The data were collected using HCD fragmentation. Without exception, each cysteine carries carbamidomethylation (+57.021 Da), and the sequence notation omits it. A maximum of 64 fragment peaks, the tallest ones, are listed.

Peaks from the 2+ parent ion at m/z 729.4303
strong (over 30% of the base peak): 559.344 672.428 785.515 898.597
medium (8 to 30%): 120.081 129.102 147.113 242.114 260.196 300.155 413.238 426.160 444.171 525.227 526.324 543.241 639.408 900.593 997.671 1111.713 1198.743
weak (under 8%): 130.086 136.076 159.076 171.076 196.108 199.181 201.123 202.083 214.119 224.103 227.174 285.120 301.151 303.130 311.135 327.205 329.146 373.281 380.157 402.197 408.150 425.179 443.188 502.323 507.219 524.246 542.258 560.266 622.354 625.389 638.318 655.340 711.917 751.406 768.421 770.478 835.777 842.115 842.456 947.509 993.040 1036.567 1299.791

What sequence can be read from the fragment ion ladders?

Precursor (2+) at m/z 729.4303: neutral mass 1456.846 Da.

y fragments, read from the C-terminus, starting with one water and one proton (19.018):
y1 147.113: +128.095 = K
y2 260.196: +113.083 = L/I
y3 373.281: +113.085 = L/I
y4 502.323: +129.042 = E
y5 559.344: +57.021 = G
y6 672.428: +113.084 = L/I
y7 785.515: +113.087 = L/I
y8 898.597: +113.082 = L/I
y9 997.671: +99.074 = V
y10 1111.713: +114.042 = N
y11 1198.743: +87.030 = S
y12 1299.791: +101.048 = T
Spacing between the final y ion and MH+: 158.06 = tentatively A + S, or G + T, order unknown

From a start of one proton (1.007), the b ions read from the N-terminal end:
b2 159.076: +158.069 = tentatively A + S, or G + T, order unknown
b 560.266: +401.190 = an unread stretch

Putting the steps together: <158.069>TSNVLLLGELLK. This is not a full sequence. L is written for L/I.

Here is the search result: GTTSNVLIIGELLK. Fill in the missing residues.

The gap of 158.069 is GT, calculated 158.069.
Calculated mass 1456.850 Da; observed 1456.846 Da.

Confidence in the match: near certain, 99%
Assignments:
m/z 129.102: y1-H2O
m/z 130.086: y1-NH3
m/z 147.113: y1
m/z 159.076: b2
m/z 199.181: internal LI-CO
m/z 202.083: internal SN
m/z 214.119: internal NV
m/z 227.174: internal LI
m/z 242.114: b3-H2O
m/z 260.196: y2
m/z 285.120: internal TSN-H2O
m/z 300.155: internal IGE
m/z 301.151: internal SNV
m/z 303.130: internal TSN
m/z 327.205: internal NVL
m/z 329.146: b4-H2O
m/z 373.281: y3
m/z 402.197: internal TSNV
m/z 413.238: internal IIGE
m/z 443.188: b5-H2O
m/z 444.171: b5-NH3
m/z 502.323: y4
m/z 542.258: b6-H2O
m/z 543.241: b6-NH3
m/z 559.344: y5
m/z 560.266: b6
m/z 655.340: b7-H2O
m/z 672.428: y6
m/z 768.421: b8-H2O
m/z 785.515: y7
m/z 898.597: y8
m/z 997.671: y9
m/z 1111.713: y10
m/z 1198.743: y11
m/z 1299.791: y12